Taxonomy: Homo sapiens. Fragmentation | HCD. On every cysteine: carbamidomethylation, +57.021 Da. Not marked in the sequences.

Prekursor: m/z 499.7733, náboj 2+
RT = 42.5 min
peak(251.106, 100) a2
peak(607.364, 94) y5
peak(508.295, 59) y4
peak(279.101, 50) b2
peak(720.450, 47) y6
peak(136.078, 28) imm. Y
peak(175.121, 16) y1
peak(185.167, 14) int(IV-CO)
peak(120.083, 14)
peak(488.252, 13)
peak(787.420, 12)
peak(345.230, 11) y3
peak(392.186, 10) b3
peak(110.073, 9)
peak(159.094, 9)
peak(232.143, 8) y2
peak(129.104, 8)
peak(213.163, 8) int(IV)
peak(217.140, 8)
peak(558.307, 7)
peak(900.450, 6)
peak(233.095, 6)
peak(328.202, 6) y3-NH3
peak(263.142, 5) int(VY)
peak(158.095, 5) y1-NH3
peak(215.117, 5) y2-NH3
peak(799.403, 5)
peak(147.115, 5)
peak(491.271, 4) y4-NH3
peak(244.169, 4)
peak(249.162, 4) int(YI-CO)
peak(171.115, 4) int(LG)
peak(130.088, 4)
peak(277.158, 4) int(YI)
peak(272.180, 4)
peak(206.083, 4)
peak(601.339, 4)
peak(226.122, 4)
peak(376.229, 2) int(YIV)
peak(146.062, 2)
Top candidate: DYIVYLGR (0.99)
Precursor error: +8.8 ppm
Explained intensity: 79%
Organism: Homo sapiens
Observed mass: 997.532 Da
Order not fixed by the main ion series: D1-Y2